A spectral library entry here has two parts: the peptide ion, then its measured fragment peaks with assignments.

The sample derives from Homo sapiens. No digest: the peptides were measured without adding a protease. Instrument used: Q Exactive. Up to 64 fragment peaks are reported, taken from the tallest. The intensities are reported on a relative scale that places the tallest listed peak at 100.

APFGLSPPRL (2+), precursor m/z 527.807
120.078|20 = imm. F
129.102|14
132.102|23 = y1
136.075|8
141.102|18 = a2
169.097|36 = b2
183.149|9
211.144|7
217.134|14 = int PF-CO
223.021|5
227.177|4
229.119|6
233.149|6
245.129|7 = int PF
245.186|9
250.121|5
268.166|6
302.151|8 = int PFG
316.165|5 = b3
324.145|10
357.213|7
373.187|7 = b4
387.242|6
415.235|8 = int PFGL
421.160|6
426.738|5
439.174|14
456.257|5
458.274|11
470.767|5
482.308|34 = y4
491.909|5
505.772|18
506.259|5
536.225|13
569.342|67 = y5
627.313|4
635.295|30
670.402|12
682.423|19 = y6
697.396|19
698.398|45
706.375|5
711.409|8
734.362|9
739.446|72 = y7
740.440|23
781.396|7
782.492|7
795.452|15
803.381|18
810.486|66
824.500|6
826.423|7
867.453|10
870.448|5
886.514|100 = y8
908.536|7
923.571|8
924.563|6
942.518|10
943.559|6
983.567|45 = y9
1054.609|49 = precursor
Confidence: confident

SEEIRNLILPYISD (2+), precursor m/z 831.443
120.081|2
129.102|4
136.076|3 = imm. Y
201.123|4 = int IS
217.082|1 = b2
221.077|5 = y2
233.128|9 = int PY-CO
261.123|21 = int PY
334.160|3 = y3
346.213|3
355.068|1
374.207|15 = int LPY
421.717|1 = b7^2
433.246|1
443.230|2
461.237|4 = int PYIS
470.250|1
487.291|2 = int ILPY
527.299|1
534.805|2 = b9^2
576.268|2 = y5-H2O
594.275|19 = y5
608.330|1
650.119|1
707.356|9 = y6
719.496|1
723.484|1
814.434|1
842.441|5 = b7
843.458|2
885.299|2
901.951|2
927.525|7 = a8
927.744|1
954.545|2
955.521|35 = b8
957.516|2
981.652|2
1040.614|22 = a9
1050.133|2
1068.603|100 = b9
1165.660|7 = b10
1194.079|2
1300.720|4 = a11
1328.722|33 = b11
1441.801|4 = b12
Confidence: confident

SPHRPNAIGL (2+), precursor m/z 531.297
129.102|1
132.102|6 = y1
143.118|7
157.097|6 = a2
171.113|3 = y2-H2O
185.092|6 = b2
189.123|15 = y2
212.104|1 = int PN
253.136|1
277.142|2
283.140|3 = int PNA
294.168|4 = int HR
302.207|1 = y3
304.141|3 = b3-H2O
322.150|2 = b3
396.225|2 = int PNAI
433.247|1
452.255|3
456.746|1 = b9-H2O^2
457.243|2
466.250|2
478.252|8 = b4
481.774|3
505.265|2 = int HRPN
523.289|2
548.306|7
576.300|29
584.341|5 = y6
661.392|23
673.362|6
689.379|25
702.376|4
732.389|28 = a7
740.443|13 = y7
742.374|3 = b7-H2O
743.366|1
746.409|15
758.443|4
760.387|100 = b7
786.430|5
815.465|6
827.450|3
843.461|4
845.475|33 = a8
855.458|3 = b8-H2O
860.479|3 = y8-NH3
865.490|3
873.470|41 = b8
877.500|57 = y8
885.490|2
930.489|27 = b9
948.498|6
974.544|10
1016.569|3
1019.559|3
1030.505|2
1043.580|18
1061.586|30 = precursor
1063.573|21
Confidence: confident

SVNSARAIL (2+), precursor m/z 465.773
120.079|3
129.102|2
132.102|10 = y1
141.102|3
159.092|2
159.113|50 = a2
169.097|2 = b2-H2O
185.092|2
187.108|13 = b2
213.088|2
237.135|2
254.162|4
284.123|2 = b3-NH3
337.618|1
361.028|2
362.026|1
367.248|4
380.205|2
381.189|2
393.223|1
398.718|4
429.221|1 = int NSAR
432.089|1
440.219|2
446.219|1
448.267|2
472.325|1 = y4
483.232|2
485.285|2
500.258|4
543.360|8 = y5
544.802|2
549.281|2
550.313|1
550.393|1
567.352|2
568.321|1
584.348|2
585.347|4
596.325|1
609.389|4
613.335|5
615.325|2 = b6
630.393|18 = y6
648.351|4
658.366|2 = a7
686.357|7 = b7
699.373|3
726.428|4 = y7-H2O
727.418|7
728.409|3
744.436|100 = y7
754.417|1
755.401|2
761.416|3
763.380|6
764.371|2
771.437|3
799.433|6 = b8
858.467|3
860.426|15
1150.708|3
1180.660|6
1244.665|4
Confidence: confident